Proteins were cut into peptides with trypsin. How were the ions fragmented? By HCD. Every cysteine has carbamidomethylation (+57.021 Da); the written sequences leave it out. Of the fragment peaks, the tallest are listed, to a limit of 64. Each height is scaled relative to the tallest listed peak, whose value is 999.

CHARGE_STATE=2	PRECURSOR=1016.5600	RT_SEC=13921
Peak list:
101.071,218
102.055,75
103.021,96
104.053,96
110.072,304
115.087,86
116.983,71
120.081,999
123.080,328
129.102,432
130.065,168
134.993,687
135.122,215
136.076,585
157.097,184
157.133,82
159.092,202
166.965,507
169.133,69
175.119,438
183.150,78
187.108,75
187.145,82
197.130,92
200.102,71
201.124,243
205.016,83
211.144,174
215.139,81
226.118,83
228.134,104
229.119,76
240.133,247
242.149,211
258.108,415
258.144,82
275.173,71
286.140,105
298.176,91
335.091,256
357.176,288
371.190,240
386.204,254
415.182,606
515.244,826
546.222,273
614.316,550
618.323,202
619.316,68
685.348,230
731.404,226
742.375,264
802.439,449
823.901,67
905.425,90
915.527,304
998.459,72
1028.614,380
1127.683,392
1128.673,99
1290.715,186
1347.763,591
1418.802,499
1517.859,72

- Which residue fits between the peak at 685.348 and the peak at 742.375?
  The gap is 57.027, which matches glycine (G), residue mass 57.021.

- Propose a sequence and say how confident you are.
  (carb)-TIQEVAGYVLIALNTVER (0.99)

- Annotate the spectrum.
  y1	175.119
y5	618.323
y6	731.404
y7	802.439
y8	915.527
y9	1028.614
y10	1127.683
y12	1347.763
y13	1418.802
y14	1517.859
b2	258.144
b3	386.204
b4	515.244
b5	614.316
b6	685.348
b7	742.375
b8	905.425
b2-H2O	240.133
internal TV	201.124
internal LN	228.134
internal EV	229.119
internal IQ	242.149
internal QE	258.108
internal QEV	357.176
internal IQE	371.190
Imm-Q	101.071
Imm-E	102.055
Imm-Y	136.076

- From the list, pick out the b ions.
  b2, b3, b4, b5, b6, b7 and b8.

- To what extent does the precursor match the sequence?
  The error is +2.7 ppm relative to the theoretical m/z of 1016.5573.